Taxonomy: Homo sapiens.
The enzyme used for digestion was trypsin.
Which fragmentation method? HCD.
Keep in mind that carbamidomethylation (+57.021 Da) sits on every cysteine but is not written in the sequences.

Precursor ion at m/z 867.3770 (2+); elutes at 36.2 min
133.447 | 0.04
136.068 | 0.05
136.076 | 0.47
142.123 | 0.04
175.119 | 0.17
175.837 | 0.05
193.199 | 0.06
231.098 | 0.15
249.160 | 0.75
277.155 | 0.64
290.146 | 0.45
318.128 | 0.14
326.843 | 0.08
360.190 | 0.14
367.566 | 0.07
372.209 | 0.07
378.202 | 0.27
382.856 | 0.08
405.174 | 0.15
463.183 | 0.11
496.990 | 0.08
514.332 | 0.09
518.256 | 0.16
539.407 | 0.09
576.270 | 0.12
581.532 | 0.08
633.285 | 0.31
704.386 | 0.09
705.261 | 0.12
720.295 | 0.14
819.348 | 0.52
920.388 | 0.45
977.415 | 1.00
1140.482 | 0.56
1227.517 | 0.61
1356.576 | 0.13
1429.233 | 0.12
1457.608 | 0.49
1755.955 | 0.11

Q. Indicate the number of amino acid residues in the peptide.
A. 15 residues long.

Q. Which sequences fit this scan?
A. YLTESYGTGQ(deam)DIDDR [near certain]

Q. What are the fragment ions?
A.
136.076 → immonium Y
175.119 → y1
231.098 → int(TE)
249.160 → a2
277.155 → b2
290.146 → y2
318.128 → int(TES)
360.190 → b3-H2O
378.202 → b3
405.174 → y3
518.256 → y4
576.270 → b5-H2O
633.285 → y5
720.295 → y13-H2O^2+
819.348 → y7
920.388 → y8
977.415 → y9
1140.482 → y10
1227.517 → y11
1457.608 → y13

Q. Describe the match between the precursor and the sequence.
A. Theoretical m/z 867.3787; mass error -1.9 ppm.

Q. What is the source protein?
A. Unconventional myosin-VI (MYO6, Q9UM54), residues 167 to 181.

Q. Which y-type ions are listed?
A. y1, y2, y3, y4, y5, y7, y8, y9, y10, y11 and y13.

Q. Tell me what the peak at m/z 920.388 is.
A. The ion y8 gives the peak at m/z 920.388; it corresponds to the last 8 residues (TGQDIDDR), charge 1+.